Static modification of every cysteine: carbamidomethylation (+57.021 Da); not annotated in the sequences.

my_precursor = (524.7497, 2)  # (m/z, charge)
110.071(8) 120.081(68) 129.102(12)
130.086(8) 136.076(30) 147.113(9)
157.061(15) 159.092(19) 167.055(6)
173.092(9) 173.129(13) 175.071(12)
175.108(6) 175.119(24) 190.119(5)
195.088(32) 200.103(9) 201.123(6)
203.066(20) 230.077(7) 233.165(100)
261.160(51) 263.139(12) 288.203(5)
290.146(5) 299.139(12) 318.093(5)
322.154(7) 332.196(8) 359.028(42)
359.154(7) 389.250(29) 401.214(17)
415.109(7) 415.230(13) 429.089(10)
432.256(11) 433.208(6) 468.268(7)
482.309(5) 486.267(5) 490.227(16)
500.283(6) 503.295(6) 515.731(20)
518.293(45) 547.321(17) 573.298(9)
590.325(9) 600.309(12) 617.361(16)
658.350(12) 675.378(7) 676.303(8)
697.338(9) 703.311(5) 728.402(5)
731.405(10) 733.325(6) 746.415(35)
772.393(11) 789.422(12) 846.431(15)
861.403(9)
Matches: {"SDDNVETLR": "very high, 99%"}
Modifications: none
Precursor error: +1.5 ppm
Matched intensity: 20%
Bond coverage: 7 of 8
Taxon: Phaffia rhodozyma
Explained peaks: 175.071 is a2, 175.119 is y1, 203.066 is b2, 288.203 is y2, 318.093 is b3, 389.250 is y3, 415.109 is b4-17, 500.283 is y4-18, 518.293 is y4, 617.361 is y5, 731.405 is y6, 846.431 is y7

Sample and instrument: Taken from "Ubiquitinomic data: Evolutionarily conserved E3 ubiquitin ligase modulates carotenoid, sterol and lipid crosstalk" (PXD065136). Sample origin: Phaffia rhodozyma. Experimental condition: strain: CBS 6938; genotype: wild type; material: cells; time: 12 h culture; extract: K-ε-GG ubiquitin remnant peptide enrichment. The sample was digested using trypsin. The mass spectrometer used was Q Exactive HF-X, with HCD as the fragmentation method.